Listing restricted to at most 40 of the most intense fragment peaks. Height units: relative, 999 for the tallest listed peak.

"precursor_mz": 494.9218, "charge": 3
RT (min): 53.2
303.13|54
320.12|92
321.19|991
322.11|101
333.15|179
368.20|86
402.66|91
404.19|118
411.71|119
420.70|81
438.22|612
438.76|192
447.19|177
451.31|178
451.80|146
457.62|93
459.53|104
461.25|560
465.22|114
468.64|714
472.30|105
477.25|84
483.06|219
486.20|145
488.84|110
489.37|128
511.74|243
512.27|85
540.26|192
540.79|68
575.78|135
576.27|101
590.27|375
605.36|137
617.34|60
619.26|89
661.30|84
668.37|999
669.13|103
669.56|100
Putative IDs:
* [TMTpro]-FPDASAEGASAR: confident, 99%
PTMs: a TMTpro tag on the N-terminus | Monoisotopic mass: 1481.7435 Da | Error: +0.0 ppm | Share of listed intensity explained: 33% | Cleavages seen: 6 of 11 | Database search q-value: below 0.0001 | Source protein: Putative drug exporters of the RND superfamily (KY5_0283c, A0A291Q0P6) | Location: 63-74
Peak identities:
333.15 → y3
404.19 → y4
438.22 → b6-H2O++
447.19 → b6++
461.25 → y5
511.74 → b7++
540.26 → b8++
575.78 → b9++
590.27 → y6
619.26 → b10++
661.30 → y7

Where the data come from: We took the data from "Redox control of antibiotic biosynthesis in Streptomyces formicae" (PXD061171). Biological source: Streptomyces formicae. Conditions of this sample: material: whole-cell biomass; medium: SFM agar; time: 5 days growth. The peptides result from digestion with trypsin. Fragmentation: CID; instrument: Orbitrap Eclipse. Fragment tolerance: 0.5 m/z.